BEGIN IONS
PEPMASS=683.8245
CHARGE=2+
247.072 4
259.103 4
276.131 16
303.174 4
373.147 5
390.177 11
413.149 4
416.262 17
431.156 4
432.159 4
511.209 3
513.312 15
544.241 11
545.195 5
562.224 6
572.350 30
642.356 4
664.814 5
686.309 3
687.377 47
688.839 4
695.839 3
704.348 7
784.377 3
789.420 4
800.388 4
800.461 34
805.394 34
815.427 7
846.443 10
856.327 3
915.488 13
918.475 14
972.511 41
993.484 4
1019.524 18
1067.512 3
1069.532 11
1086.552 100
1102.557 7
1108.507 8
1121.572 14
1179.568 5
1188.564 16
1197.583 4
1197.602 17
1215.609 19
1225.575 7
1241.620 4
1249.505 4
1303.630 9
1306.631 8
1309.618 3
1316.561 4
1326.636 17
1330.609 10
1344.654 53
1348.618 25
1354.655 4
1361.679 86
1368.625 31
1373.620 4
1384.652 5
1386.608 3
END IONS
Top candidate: DMTTITEDEIAK
Chance of being right: 90%
Modifications: none
Chemical formula: C56H95N13O24S
Mass error: +0.8 ppm
Cleavages seen: 5 of 11
Protein: Splicing factor Cactin (Cactin, Q9CS00)
Residues: 387-398
Taxon: Mus musculus
Order not shown by the fragments: D1-M2, E7-K12
Identified fragments: 704.348 = y(6), 805.394 = y(7), 918.475 = y(8), 1019.524 = y(9), 247.072 = b(2), 1102.557 = y(10)-H2O, 431.156 = b(4)-H2O, 544.241 = b(5)-H2O

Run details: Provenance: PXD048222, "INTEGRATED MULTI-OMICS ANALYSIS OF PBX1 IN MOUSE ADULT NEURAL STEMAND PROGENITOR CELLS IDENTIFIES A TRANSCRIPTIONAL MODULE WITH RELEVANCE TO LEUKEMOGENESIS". The sample derives from Mus musculus. Digest: trypsin. The experiment used timsTOF Pro 2 as its mass spectrometer. Peaks come from MaxQuant's processed lists, in which most multiply charged fragments are given as 1+.